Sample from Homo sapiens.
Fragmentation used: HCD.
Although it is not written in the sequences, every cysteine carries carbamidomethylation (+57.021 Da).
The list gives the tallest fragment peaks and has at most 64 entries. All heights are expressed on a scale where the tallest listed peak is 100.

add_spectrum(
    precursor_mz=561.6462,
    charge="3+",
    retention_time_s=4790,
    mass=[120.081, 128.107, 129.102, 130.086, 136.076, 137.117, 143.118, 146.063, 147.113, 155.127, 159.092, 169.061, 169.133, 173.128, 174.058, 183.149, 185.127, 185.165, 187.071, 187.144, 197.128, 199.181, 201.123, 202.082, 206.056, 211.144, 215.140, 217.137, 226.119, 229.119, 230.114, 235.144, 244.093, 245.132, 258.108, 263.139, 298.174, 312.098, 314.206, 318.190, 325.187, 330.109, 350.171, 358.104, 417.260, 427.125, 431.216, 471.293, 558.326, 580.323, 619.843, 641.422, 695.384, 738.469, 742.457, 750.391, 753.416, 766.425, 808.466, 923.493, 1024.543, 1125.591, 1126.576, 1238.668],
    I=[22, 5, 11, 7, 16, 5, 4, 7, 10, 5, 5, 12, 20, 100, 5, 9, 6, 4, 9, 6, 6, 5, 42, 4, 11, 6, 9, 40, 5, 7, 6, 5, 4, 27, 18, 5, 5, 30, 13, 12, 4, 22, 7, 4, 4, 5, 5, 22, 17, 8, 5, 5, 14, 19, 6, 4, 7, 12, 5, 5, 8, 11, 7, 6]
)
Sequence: SIIMLTTDLHSPQVK, 0.99
Modifications: none
Elemental formula: C74H127N19O23S
Precursor error: +5.6 ppm
Bond coverage: 11 of 14
Residues whose order the peaks leave open: S1-I2, P12-V14
Interpreted peaks:
- 129.102: y1-H2O
- 130.086: y1-NH3
- 147.113: y1
- 173.128: a2
- 201.123: b2
- 314.206: b3
- 325.187: PQV internal
- 431.216: LTTD internal
- 471.293: y4
- 558.326: b5
- 619.843: y11++
- 695.384: y6
- 808.466: y7
- 923.493: y8
- 1024.543: y9
- 1125.591: b10
- 1238.668: y11